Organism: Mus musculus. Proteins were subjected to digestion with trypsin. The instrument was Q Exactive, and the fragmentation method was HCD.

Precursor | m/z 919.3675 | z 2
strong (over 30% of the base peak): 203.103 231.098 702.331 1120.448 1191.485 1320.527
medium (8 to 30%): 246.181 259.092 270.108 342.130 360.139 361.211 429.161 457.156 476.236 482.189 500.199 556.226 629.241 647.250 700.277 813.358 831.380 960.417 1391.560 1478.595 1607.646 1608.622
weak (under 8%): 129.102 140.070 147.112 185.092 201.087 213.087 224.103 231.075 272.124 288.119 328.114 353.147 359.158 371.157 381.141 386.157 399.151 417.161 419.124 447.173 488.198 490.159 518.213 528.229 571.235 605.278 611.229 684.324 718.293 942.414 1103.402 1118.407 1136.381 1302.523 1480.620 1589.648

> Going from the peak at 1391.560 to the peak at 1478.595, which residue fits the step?
Gap 87.035: serine (S), residue mass 87.032.

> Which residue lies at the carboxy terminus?
Lysine, symbol K.

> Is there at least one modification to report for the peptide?
Yes. To be listed: carbamidomethylation on C8.

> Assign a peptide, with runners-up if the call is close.
TEESAEAC[+57.0215]EEPEDDVK - 99%

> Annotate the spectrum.
129.102 y1-H2O, 147.112 y1, 201.087 int(AE), 203.103 a2, 213.087 b2-H2O, 231.098 b2, 246.181 y2, 259.092 int(EE), 270.108 int(ESA-H2O), 272.124 int(AEA), 288.119 int(ESA), 342.130 b3-H2O, 359.158 int(SAEA), 360.139 b3, 361.211 y3, 417.161 int(EESA), 419.124 int(C[+57.0215]EE), 429.161 b4-H2O, 447.173 b4, 457.156 int(PEDD), 476.236 y4, 490.159 int(EAC[+57.0215]E), 500.199 b5-H2O, 518.213 b5, 556.226 int(PEDDV), 605.278 y5, 629.241 b6-H2O, 647.250 b6, 684.324 y6-H2O, 700.277 b7-H2O, 702.331 y6, 718.293 b7, 813.358 y7-H2O, 831.380 y7, 942.414 y8-H2O, 960.417 y8, 1120.448 y9, 1191.485 y10, 1302.523 y11-H2O, 1320.527 y11, 1391.560 y12, 1478.595 y13, 1607.646 y14

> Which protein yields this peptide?
ATP-dependent RNA helicase DDX18 (Ddx18, Q8K363), residues 131 to 146.

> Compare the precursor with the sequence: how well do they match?
Compared with the calculated m/z (919.3676), the error amounts to -0.2 ppm.

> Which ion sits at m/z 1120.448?
You are looking at y9 at m/z 1120.448, which corresponds to the last 9 residues (CEEPEDDVK), charge 1+.

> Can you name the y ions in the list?
y1, y2, y3, y4, y5, y6, y7, y8, y9, y10, y11, y12, y13 and y14.